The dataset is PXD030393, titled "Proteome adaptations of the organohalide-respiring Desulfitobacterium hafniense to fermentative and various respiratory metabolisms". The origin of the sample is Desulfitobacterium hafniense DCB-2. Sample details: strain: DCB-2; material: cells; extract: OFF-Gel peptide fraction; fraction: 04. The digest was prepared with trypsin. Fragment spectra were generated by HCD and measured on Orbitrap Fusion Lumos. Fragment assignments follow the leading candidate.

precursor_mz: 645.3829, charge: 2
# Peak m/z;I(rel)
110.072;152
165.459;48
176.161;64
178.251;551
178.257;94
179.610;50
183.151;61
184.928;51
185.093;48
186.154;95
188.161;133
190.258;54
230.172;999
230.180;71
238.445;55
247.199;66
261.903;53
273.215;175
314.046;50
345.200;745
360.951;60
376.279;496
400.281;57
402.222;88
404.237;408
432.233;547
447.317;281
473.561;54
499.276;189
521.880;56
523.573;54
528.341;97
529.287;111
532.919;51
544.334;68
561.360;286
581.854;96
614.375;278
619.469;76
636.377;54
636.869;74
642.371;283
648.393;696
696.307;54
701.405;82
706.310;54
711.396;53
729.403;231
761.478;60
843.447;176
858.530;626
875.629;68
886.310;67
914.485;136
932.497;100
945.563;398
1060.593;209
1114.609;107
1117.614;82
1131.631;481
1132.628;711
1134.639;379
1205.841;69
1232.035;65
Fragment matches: tag ion at 230.172 | b1 at 345.200 | y4 at 648.393 | y6 at 858.530 | b2 at 432.233 | y1 at 376.279 | a2 at 404.237 | y7 at 945.563 | y3 at 561.360 | b4 at 642.371 | y2 at 447.317 | a4 at 614.375 | b5 at 729.403 | b6 at 843.447 | b7 at 914.485 | b3 at 529.287 | a5 at 701.405 | precursor-NH3++ at 636.869 | y3-NH3 at 544.334 | y5 at 761.478 | precursor-H2O++ at 636.377 | b5-H2O at 711.396 | int SP at 185.093
Candidate: [TMT6plex]-DSPISNAK[TMT6plex]
Estimated confidence: 99%
Calculated mass: 1288.7393 Da | Error: +9.3 ppm | Backbone bonds with an ion: 7 of 7 | Taxon: Desulfitobacterium hafniense | Order not shown by the fragments: none